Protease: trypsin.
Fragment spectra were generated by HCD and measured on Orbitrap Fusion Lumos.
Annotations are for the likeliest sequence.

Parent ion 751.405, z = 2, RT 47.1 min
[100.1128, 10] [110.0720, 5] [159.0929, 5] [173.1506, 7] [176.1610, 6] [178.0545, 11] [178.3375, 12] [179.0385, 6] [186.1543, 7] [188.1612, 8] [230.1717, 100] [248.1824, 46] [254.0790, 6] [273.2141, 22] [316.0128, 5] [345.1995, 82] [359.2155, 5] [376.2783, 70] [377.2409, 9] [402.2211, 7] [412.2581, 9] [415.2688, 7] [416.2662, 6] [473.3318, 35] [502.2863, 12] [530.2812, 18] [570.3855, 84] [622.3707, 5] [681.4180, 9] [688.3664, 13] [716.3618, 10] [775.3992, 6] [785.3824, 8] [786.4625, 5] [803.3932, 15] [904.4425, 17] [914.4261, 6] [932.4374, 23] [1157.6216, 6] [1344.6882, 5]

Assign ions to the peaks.
ion	m/z
immonium W	159.0929
tag ion	230.1717
b1	345.1995
y1	376.2783
b2	402.2211
y2	473.3318
a3	502.2863
b3	530.2812
y3	570.3855
y4-18	681.4180
a4	688.3664
b4	716.3618
a5	775.3992
b5-18	785.3824
y5	786.4625
b5	803.3932
a6	904.4425
b6-18	914.4261
b6	932.4374
y8	1157.6216

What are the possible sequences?
* [TMT6plex]-N[Deamidated]GQWSEPPK[TMT6plex] (firm)

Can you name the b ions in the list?
b1, b2, b3, b4, b5 and b6.

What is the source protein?
Complement factor H-related protein 1 (CFHR1, Q03591, Homo sapiens), residues 253 to 261 (other genes whose proteins hold it: 2).

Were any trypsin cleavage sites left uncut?
No missed cleavages.

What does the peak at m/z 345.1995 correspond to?
What appears at m/z 345.1995 is b1, namely the first residue (N), charge 1+.